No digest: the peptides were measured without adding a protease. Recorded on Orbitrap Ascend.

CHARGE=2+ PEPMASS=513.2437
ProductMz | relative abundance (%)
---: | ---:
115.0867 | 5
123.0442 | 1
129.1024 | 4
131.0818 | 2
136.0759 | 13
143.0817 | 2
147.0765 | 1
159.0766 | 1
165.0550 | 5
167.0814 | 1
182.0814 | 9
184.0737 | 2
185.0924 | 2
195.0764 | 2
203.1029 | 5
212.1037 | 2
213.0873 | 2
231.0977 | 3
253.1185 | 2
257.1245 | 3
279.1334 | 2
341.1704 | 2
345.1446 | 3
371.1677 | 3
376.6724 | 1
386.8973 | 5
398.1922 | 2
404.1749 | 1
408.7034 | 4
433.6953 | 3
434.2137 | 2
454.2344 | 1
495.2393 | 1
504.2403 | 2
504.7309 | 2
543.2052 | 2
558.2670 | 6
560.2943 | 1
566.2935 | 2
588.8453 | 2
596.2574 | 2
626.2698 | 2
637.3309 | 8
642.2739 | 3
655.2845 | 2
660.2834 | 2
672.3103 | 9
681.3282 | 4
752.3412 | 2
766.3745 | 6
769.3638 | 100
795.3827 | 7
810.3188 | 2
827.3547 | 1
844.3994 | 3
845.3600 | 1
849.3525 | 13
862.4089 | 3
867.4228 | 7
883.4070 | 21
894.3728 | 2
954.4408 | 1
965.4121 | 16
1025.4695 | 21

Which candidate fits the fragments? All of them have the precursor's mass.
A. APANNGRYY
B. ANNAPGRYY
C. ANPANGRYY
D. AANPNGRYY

D, i.e. AANPNGRYY.

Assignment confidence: 99%
Peak annotations:
182.0814,y1
345.1446,y2
558.2670,y4
672.3103,y5
769.3638,y6
883.4070,y7
954.4408,y8
143.0817,b2
257.1245,b3
844.3994,b8
655.2845,y5-NH3
752.3412,y6-NH3
376.6724,y6-NH3^2+
433.6953,y7-NH3^2+
115.0867,a2
504.2403,precursor-H2O^2+
504.7309,precursor-NH3^2+
212.1037,int(NP)
136.0759,imm(Y)
Likely interfering peptide: SATEAERVY/2 at m/z 513.25, with b2 159.0766, y4 566.2935, y5 637.3309, y6 766.3745, y7 867.4228